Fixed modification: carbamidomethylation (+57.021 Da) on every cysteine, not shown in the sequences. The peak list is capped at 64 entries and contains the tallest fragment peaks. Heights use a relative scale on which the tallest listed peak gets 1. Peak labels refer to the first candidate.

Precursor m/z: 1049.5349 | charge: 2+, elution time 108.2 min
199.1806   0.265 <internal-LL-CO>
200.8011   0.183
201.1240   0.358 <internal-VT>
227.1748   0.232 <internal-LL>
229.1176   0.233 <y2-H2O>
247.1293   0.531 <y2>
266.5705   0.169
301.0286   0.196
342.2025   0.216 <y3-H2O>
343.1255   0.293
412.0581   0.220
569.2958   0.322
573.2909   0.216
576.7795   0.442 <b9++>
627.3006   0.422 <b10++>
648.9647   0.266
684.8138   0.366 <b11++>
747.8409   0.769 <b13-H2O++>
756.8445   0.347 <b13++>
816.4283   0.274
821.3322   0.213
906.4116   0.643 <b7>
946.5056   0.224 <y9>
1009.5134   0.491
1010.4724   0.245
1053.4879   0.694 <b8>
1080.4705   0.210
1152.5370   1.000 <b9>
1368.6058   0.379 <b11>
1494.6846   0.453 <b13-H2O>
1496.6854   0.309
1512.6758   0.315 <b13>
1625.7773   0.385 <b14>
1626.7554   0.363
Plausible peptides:
1) KFQNCDLFVTDGSLLLDL 0.90
PTMs: only the fixed ones; Explained intensity: 68%; Backbone bonds with an ion: 8 of 17; Neutral mass: 2097.055 Da

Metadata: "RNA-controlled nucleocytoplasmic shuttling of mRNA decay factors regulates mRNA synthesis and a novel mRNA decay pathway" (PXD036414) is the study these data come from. The sample originates from Saccharomyces cerevisiae. Conditions of this sample: treatment: anti-FLAG pull-down (bait Xrn1-FLAG); extract: SDS-PAGE in-gel tryptic digest. Digestion enzyme: trypsin. Fragmentation by HCD; spectra measured on Q Exactive.